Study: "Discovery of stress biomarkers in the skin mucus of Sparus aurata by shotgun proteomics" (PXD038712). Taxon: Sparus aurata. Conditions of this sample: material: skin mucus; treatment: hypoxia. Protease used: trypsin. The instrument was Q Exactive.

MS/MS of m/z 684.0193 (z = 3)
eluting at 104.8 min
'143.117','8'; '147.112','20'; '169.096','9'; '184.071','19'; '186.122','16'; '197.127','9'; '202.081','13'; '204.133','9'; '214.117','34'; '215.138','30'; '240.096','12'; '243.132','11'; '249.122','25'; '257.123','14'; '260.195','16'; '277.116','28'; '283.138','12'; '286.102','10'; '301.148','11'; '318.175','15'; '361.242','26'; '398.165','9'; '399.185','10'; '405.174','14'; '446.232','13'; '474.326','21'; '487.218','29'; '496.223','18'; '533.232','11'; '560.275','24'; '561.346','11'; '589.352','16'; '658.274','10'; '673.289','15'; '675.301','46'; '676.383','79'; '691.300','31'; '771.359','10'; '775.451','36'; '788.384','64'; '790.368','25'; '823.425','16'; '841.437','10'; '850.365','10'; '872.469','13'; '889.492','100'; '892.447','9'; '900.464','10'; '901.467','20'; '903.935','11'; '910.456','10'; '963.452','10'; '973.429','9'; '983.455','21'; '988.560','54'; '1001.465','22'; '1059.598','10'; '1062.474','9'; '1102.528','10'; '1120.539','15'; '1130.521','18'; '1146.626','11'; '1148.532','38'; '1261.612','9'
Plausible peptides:
1) FEQQSAVNSAVNVSDLTLK | 0.99
Modified residues: none; Elemental formula: C88H144N24O32; Calculated mass: 2049.0378 Da; Mass error: -0.9 ppm; Intensity explained: 57%; Bond coverage: 16 of 18; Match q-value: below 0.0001; Protein match: Plakophilin 1 (PKP1, A0A671YI06); Order not fixed by the main ion series: F1-E2, S5-A6
Assignments: 147.112 = y1, 260.195 = y2, 361.242 = y3, 474.326 = y4, 589.352 = y5, 676.383 = y6, 775.451 = y7, 889.492 = y8, 988.560 = y9, 1059.598 = y10, 1146.626 = y11, 277.116 = b2, 405.174 = b3, 533.232 = b4, 691.300 = b6, 790.368 = b7, 1062.474 = b10, 872.469 = y8-NH3, 673.289 = b6-H2O, 973.429 = b9-H2O, 249.122 = a2, 184.071 = internal NS-H2O, 186.122 = internal VN-CO, 197.127 = internal LT-H2O, 202.081 = internal NS, 214.117 = internal VN, 215.138 = internal LT, 257.123 = internal QQ, 283.138 = internal VNS-H2O, 301.148 = internal VNS
Probably mixed in: ELLVRDDC(+57.02)FILDNGANGK (3+, m/z 683.67): 204.133 = y2, 243.132 = b2, 318.175 = y3, 446.232 = y5, 560.275 = y6, 675.301 = y7, 788.384 = y8, 841.437 = b7, 901.467 = y9, 1001.465 = b8, 1148.532 = b9, 1261.612 = b10